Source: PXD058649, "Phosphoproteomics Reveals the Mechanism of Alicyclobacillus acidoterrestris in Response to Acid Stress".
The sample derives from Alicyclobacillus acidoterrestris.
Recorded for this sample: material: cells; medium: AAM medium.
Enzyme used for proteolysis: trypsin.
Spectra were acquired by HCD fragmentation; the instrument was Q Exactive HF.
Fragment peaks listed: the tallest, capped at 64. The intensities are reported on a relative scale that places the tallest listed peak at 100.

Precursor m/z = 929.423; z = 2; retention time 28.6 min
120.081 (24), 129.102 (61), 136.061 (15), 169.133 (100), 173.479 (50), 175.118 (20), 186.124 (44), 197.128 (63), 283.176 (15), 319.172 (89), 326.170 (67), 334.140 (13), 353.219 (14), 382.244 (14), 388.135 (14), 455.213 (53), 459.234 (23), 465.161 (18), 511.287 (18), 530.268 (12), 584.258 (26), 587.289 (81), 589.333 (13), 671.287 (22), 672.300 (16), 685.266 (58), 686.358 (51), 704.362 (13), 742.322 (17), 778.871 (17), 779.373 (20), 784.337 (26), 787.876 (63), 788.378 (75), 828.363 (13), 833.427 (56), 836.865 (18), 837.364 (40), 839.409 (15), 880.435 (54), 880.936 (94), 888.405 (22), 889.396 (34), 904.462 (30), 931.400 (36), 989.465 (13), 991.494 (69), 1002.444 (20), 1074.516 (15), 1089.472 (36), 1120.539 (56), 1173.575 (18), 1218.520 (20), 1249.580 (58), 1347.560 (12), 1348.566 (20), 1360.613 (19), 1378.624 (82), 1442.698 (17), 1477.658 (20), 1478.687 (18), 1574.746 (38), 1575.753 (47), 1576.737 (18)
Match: GKPVEEESAFVGAGT[+79.9663]GSR, probable, 90%; else GKPVEEESAFVGAGTGS[+79.9663]R, outside chance, 10%
Chemical formula: C75H121N22O31P
Calculated monoisotopic mass: 1856.8306 Da
Bonds covered: 12 of 17
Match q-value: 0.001
From protein: COX15/CtaA family protein (K1I37_04865, T0CZV8)
Residues: 314-331
Species: Alicyclobacillus acidoterrestris
Observed mass: 1856.831 Da
Annotated peaks (top candidate): 175.118 y1 +R | 319.172 y3 +GS | 685.266 y7 | 784.337 y8 +V | 931.400 y9 +F | 1002.444 y10 +A | 1089.472 y11 +S | 1218.520 y12 +E | 1347.560 y13 +E | 836.865 y16²⁺ +PVE | 186.124 b2 +GK | 283.176 b3 +P | 382.244 b4 +V | 511.287 b5 +E | 1074.516 b10 | 1173.575 b11 +V | 587.289 b11²⁺ | 459.234 y5-H3PO4 | 530.268 y6-H3PO4 | 686.358 y8-H3PO4 | 833.427 y9-H3PO4 | 904.462 y10-H3PO4 | 991.494 y11-H3PO4 | 1120.539 y12-H3PO4 | 1249.580 y13-H3PO4 | 1378.624 y14-H3PO4 | 1574.746 y16-H3PO4 | 787.876 y16-H3PO4²⁺ | 455.213 b9-H2O²⁺ | 880.435 p-H3PO4²⁺ | 169.133 int(PV-CO) | 197.128 int(PV) | 326.170 int(PVE) | 388.135 int(EEE) | 584.258 int(PVEEE) | 671.287 int(PVEEES) | 120.081 immonium F | 788.378 y16-H3PO4²⁺ iso1 | 880.936 p-H3PO4²⁺ iso1 | 1575.753 y16-H3PO4 iso1